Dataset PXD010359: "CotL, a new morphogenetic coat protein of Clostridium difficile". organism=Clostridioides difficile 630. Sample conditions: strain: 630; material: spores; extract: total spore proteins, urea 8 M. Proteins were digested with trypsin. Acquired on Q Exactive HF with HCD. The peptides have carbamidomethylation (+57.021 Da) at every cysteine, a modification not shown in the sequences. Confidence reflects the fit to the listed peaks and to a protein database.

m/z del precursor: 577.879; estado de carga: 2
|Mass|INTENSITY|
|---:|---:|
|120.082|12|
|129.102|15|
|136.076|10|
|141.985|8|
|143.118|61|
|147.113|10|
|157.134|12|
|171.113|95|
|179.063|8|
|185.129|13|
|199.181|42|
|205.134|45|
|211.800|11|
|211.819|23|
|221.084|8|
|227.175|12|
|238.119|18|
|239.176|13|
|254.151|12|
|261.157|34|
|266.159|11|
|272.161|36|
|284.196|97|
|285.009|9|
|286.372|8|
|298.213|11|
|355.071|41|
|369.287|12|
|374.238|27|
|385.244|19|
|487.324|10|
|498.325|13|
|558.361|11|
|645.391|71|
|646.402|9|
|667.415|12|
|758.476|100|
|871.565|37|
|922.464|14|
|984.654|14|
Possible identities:
1) VALLISALLNK (prob. 99%)
Modifications: none
Molecular formula: C54H99N13O14
Matched intensity: 72%
Backbone bonds with an ion: 9 of 10
Source protein: Homoserine kinase (thrB, Q185Q8)
Position in protein: 195-205
Organism: Clostridioides difficile
Neutral mass: 1153.743 Da
Peak labels: 758.476 y7, 284.196 b3, 171.113 b2, 645.391 y6, 143.118 a2, 199.181 LL-CO internal, 871.565 y8, 272.161 ISA internal, 261.157 y2, 374.238 y3, 385.244 LISA internal, 129.102 y1-H2O, 984.654 y9, 185.129 AL internal, 157.134 AL-CO internal, 254.151 ISA-H2O internal, 227.175 LL internal, 298.213 ALL internal, 558.361 y5, 487.324 y4, 147.113 y1